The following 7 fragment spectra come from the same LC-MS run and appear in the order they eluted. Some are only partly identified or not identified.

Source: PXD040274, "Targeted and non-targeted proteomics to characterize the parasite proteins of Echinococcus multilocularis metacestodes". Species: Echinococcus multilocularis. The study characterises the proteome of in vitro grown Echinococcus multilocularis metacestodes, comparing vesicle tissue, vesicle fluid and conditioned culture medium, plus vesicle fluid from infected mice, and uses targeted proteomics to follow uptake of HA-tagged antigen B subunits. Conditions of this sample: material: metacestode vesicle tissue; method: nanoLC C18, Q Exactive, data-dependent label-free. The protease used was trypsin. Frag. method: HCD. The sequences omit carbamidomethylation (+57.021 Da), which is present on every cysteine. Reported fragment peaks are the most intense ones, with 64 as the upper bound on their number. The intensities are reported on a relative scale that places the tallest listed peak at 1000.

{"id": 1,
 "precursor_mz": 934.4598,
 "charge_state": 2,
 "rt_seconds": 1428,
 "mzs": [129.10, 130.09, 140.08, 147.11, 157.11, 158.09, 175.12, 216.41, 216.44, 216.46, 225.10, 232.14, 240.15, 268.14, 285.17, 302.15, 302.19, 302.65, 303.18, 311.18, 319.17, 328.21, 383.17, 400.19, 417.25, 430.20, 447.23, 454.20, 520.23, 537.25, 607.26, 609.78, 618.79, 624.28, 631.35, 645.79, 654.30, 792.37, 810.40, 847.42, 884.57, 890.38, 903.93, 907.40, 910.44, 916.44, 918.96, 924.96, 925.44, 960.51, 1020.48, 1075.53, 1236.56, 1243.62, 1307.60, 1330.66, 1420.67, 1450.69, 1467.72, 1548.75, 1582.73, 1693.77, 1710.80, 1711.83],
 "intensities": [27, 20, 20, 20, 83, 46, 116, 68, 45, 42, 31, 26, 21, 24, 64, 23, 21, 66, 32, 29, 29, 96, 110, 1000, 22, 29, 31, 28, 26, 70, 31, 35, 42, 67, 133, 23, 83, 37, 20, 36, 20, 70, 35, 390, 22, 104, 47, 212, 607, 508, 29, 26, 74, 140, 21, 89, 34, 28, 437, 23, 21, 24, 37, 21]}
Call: RQDHSPADLSEALQSGR isolated at M+1 (very strong)
Ions assigned:
157.11: y1-H2O
158.09: y1-NH3
175.12: y1
225.10: internal HS
232.14: y2
268.14: b2-NH3
285.17: b2
302.15: y3-NH3
319.17: y3
383.17: b3-NH3
400.19: b3
430.20: y4-NH3
447.23: y4
454.20: b8^2+
520.23: b4-NH3
537.25: b4
607.26: b5-NH3
609.78: b11-H2O^2+
618.79: b11^2+
624.28: b5
631.35: y6
645.79: b12-NH3^2+
654.30: b12^2+
792.37: b7
847.42: y8
890.38: b8-NH3
907.40: b8
924.96: precursor-H2O^2+
925.44: precursor-NH3^2+
960.51: y9
1020.48: b9
1075.53: y10
1236.56: b11
1243.62: y12
1307.60: b12
1330.66: y13
1420.67: b13
1450.69: y14-NH3
1467.72: y14
1548.75: b14
1582.73: y15
1693.77: y16-NH3
1710.80: y16

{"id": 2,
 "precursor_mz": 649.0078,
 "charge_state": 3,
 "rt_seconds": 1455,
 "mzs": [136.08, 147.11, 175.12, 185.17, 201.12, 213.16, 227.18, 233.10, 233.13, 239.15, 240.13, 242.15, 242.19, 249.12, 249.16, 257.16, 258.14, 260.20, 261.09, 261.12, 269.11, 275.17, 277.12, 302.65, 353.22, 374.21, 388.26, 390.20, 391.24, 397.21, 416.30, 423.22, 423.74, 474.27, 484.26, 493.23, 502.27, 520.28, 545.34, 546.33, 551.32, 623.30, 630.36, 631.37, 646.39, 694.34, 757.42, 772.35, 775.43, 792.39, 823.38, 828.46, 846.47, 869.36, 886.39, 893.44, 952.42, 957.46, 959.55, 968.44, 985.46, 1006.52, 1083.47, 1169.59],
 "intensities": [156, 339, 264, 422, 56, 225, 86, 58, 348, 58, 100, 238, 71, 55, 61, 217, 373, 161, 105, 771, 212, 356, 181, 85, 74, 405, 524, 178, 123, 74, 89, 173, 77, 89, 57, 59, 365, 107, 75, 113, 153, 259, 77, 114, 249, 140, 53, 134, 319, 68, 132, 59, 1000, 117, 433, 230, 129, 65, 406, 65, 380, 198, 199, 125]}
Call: KIDQDGDNVIAETELKR isolated at M+1 (very strong)
Ions assigned:
175.12: y1
242.19: b2
416.30: y3
423.74: y7^2+
493.23: b9^2+
545.34: y4
646.39: y5
757.42: y6-H2O
772.35: b7
775.43: y6
828.46: y7-H2O
846.47: y7
869.36: b8-NH3
886.39: b8
957.46: a9
959.55: y8
968.44: b9-NH3
985.46: b9
1169.59: b11

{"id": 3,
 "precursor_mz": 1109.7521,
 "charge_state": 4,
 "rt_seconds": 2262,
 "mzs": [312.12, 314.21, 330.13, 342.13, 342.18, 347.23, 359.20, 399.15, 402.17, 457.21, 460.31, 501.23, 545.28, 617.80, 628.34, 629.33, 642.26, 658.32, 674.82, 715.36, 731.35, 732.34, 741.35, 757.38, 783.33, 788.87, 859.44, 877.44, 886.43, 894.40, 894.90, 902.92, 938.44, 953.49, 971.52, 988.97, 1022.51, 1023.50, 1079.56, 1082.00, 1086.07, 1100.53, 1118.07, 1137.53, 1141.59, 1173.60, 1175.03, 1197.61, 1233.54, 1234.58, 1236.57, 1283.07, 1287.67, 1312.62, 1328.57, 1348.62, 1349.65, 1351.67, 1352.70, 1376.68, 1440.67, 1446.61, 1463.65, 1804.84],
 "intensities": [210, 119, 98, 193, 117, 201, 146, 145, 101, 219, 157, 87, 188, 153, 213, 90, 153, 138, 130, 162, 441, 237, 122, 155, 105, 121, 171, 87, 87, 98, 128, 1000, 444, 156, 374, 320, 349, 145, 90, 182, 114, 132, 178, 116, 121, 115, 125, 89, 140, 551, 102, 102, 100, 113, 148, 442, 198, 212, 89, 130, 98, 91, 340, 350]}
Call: TIVDTNAKQPEDWNEETDGEWTAPMIDNPDYKGEWSPR isolated at M+1 (strong)
Ions assigned:
314.21: b3
342.13: internal PED
342.18: y3-NH3
359.20: y3
457.21: internal PMID
545.28: y4
617.80: y10^2+
674.82: y11^2+
715.36: b7
731.35: y6
732.34: y12^2+
741.35: b13-NH3^2+
788.87: y13^2+
859.44: y7
894.40: y15-NH3^2+
894.90: y15-NH3^2+ iso1
902.92: y15^2+
938.44: y16^2+
953.49: b9-H2O
971.52: b9
988.97: y17^2+
1022.51: y8
1082.00: y18^2+
1137.53: y9
1175.03: y20^2+
1197.61: b11
1234.58: y10
1283.07: y22^2+
1312.62: b12
1348.62: y11
1446.61: y12-NH3
1463.65: y12
1804.84: y15

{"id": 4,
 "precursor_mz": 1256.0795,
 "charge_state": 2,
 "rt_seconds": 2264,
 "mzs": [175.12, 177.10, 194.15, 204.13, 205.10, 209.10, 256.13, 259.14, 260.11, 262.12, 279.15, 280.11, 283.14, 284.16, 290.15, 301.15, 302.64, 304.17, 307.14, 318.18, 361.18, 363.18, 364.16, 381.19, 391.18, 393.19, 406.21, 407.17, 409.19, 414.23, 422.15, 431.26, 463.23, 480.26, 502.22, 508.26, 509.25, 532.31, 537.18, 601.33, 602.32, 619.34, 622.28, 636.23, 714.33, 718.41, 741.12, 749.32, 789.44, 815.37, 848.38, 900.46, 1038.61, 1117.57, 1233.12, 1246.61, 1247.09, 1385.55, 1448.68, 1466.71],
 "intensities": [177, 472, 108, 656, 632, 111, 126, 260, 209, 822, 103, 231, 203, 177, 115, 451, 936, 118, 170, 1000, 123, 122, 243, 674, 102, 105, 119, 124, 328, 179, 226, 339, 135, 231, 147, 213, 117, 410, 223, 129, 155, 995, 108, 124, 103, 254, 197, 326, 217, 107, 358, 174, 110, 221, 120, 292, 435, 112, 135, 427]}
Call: GFGFVCFNDPDHAEQAVSTLNGK isolated at M+1 (very strong)
Ions assigned:
177.10: a2
204.13: y2
205.10: b2
209.10: internal HA
260.11: internal VC
262.12: b3
301.15: y3-NH3
304.17: internal GFV
318.18: y3
381.19: a4
391.18: b4-H2O
409.19: b4
414.23: y4-NH3
422.15: internal CFN
431.26: y4
480.26: a5
508.26: b5
532.31: y5
537.18: internal CFND
601.33: y6-H2O
602.32: y6-NH3
619.34: y6
718.41: y7
789.44: y8
815.37: b7
900.46: y9-NH3
1117.57: y11
1448.68: y14-H2O
1466.71: y14

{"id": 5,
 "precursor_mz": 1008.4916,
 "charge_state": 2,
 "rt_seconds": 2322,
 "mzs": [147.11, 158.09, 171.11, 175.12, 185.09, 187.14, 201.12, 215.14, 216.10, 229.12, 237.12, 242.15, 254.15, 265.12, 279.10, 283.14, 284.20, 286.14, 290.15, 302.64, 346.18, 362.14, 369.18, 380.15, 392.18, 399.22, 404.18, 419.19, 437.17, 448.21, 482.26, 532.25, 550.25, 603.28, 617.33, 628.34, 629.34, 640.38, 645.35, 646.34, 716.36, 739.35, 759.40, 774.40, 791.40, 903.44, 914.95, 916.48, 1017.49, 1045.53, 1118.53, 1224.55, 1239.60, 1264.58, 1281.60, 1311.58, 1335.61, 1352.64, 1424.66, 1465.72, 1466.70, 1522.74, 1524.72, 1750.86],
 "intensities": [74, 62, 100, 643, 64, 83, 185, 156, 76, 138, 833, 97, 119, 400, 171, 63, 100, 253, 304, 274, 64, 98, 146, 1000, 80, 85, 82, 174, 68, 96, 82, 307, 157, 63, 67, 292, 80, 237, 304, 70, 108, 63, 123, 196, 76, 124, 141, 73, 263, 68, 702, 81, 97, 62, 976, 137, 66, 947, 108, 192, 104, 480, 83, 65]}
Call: TYDLGLAYTNEELLEDR isolated at M+1 (strong)
Ions assigned:
158.09: y1-NH3
171.11: internal LG
175.12: y1
201.12: internal DL-CO
216.10: internal TN
229.12: internal DL
237.12: a2
242.15: internal GLA
265.12: b2
279.10: internal YD
284.20: internal LGL
286.14: internal DLG
290.15: y2
362.14: b3-H2O
380.15: b3
392.18: internal YDL
399.22: internal DLGL
419.19: y3
550.25: b5
716.36: b7-H2O
774.40: y6
903.44: y7
1017.49: y8
1118.53: y9
1224.55: b11-NH3
1264.58: y10-NH3
1281.60: y10
1335.61: y11-NH3
1352.64: y11
1465.72: y12
1522.74: y13
1750.86: y15

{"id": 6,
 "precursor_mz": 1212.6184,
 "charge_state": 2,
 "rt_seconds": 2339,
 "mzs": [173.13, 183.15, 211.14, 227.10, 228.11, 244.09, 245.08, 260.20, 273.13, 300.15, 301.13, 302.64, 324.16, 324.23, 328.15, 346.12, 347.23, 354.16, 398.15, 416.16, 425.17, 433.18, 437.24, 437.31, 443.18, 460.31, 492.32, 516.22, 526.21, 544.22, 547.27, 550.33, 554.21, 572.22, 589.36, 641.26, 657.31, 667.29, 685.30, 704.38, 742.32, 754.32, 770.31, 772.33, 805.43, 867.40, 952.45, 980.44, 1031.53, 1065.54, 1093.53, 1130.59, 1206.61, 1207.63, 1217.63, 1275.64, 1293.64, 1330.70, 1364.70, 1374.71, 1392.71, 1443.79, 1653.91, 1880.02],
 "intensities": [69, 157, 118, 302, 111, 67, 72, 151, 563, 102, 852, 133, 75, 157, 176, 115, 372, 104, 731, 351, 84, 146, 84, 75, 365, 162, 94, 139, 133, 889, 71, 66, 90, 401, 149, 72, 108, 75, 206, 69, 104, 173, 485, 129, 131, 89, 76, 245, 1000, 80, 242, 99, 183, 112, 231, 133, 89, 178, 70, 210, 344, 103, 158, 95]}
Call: HYDQPEPIILSVPETDEISIK isolated at M+1 (very strong)
Ions assigned:
183.15: internal PI-CO
211.14: internal PI
227.10: internal PE
244.09: internal DQ
245.08: internal DE
260.20: y2
273.13: a2
301.13: b2
324.16: internal PEP
324.23: internal PII
328.15: internal PET
346.12: internal ETD
347.23: y3
398.15: b3-H2O
416.16: b3
437.24: internal PEPI
437.31: internal PIIL
443.18: internal PETD
460.31: y4
516.22: a4
526.21: b4-H2O
544.22: b4
550.33: internal PEPII
572.22: internal PETDE
589.36: y5
641.26: b5
685.30: internal PETDEI
704.38: y6
742.32: a6
770.31: b6
805.43: y7
952.45: a8
980.44: b8
1031.53: y9
1065.54: a9
1093.53: b9
1130.59: y10
1206.61: b10
1217.63: y11
1275.64: b11-H2O
1293.64: b11
1330.70: y12
1374.71: b12-H2O
1392.71: b12
1443.79: y13
1653.91: y15
1880.02: y17

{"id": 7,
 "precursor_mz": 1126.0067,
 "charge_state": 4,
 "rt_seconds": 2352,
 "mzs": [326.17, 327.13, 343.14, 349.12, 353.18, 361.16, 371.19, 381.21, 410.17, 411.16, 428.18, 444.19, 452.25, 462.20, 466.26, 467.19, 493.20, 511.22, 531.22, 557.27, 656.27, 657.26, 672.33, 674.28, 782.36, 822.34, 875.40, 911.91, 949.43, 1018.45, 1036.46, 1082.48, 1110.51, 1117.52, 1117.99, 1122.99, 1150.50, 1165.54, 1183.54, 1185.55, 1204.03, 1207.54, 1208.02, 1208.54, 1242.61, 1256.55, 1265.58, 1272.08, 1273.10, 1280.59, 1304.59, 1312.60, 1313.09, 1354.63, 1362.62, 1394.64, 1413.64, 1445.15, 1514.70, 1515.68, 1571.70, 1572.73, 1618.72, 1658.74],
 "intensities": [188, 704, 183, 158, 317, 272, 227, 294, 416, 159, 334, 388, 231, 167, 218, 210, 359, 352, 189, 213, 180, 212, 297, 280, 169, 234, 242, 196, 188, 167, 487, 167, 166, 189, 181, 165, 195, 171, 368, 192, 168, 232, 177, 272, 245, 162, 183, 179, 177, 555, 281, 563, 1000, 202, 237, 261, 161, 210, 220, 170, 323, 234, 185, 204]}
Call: TISCLSTCIFPDNTTYPIDETM(+15.99)VHN(+0.98)GPPHFSNYGYAYAK isolated at M+2 (moderate); alternatively TISCLSTCIFPDNTTYPIDETM(+15.99)VHNGPPHFSN(+0.98)YGYAYAK isolated at M+2 (very weak)
Ions assigned, assuming the first:
326.17: internal PID
327.13: internal PDN
343.14: internal ISC-H2O
349.12: internal STC
361.16: internal ISC
381.21: y3
428.18: internal PDNT
444.19: b4-H2O
452.25: y4
462.20: b4
557.27: b5-H2O
672.33: y6
949.43: y8
1018.45: b9-H2O
1036.46: b9
1150.50: y20^2+
1165.54: b10-H2O
1183.54: b10
1208.02: y21^2+
1280.59: b11
1304.59: y23-NH3^2+
1313.09: y23^2+
1362.62: y24-CH4SO^2+
1394.64: y24^2+
1445.15: y25^2+
1514.70: y13
1571.70: y14
1658.74: b29^2+